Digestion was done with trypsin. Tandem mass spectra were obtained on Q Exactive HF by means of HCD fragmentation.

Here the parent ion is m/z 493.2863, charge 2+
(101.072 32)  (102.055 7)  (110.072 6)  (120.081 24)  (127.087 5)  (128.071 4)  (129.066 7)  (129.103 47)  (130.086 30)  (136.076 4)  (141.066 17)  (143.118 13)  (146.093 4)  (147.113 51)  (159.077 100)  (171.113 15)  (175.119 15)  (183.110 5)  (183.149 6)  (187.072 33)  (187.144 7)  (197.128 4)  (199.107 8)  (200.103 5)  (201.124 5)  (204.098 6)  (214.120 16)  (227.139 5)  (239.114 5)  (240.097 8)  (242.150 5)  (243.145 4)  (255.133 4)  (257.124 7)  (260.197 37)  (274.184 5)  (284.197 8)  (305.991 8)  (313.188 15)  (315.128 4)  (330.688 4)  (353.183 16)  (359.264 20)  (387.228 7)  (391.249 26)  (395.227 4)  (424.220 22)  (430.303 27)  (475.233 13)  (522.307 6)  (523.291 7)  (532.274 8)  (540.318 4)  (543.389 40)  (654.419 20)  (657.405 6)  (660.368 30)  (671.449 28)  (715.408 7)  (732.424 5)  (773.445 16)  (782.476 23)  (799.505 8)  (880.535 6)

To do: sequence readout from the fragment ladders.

The precursor is at m/z 493.2863, its charge is 2+, and its neutral mass is 984.558 Da.

Start at 19.018 (water plus a proton) and follow the y series from the C-terminus:
y1 147.113: +128.095 = K
y2 260.197: +113.084 = L/I
y3 359.264: +99.067 = V
y4 430.303: +71.039 = A
y5 543.389: +113.086 = L/I
y6 671.449: +128.060 = Q
y7 799.505: +128.056 = Q
From: last y ion; to: whole peptide (MH+); difference: 186.06 = a mass that would fit W, or A + D, or E + G

Starting from a proton (1.007), the b series reads from the N-terminus:
b? 187.072: +186.065 = a mass that would fit W, or A + D, or E + G
b? 315.128: +128.056 = Q

Reading, N- to C-terminus: [gap 186.065]QQLAVLK (unresolved stretches are given as masses). Mass does not tell L from I, so L stands for either.

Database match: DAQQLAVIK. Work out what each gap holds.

The gap of 186.065 is DA, calculated 186.064.
Calculated mass 984.560 Da; observed 984.558 Da.

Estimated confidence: firm, 99%
Assignments:
* 147.11 = y1
* 260.20 = y2
* 359.26 = y3
* 430.30 = y4
* 543.39 = y5
* 671.45 = y6
* 799.51 = y7
* 187.07 = b2
* 315.13 = b3
* 129.10 = y1-H2O
* 130.09 = y1-NH3
* 654.42 = y6-NH3
* 782.48 = y7-NH3
* 159.08 = a2
* 143.12 = internal AV-CO
* 171.11 = internal AV
* 200.10 = internal AQ
* 242.15 = internal QL
* 257.12 = internal QQ
* 284.20 = internal LAV
* 313.19 = internal QLA
* 101.07 = Imm-Q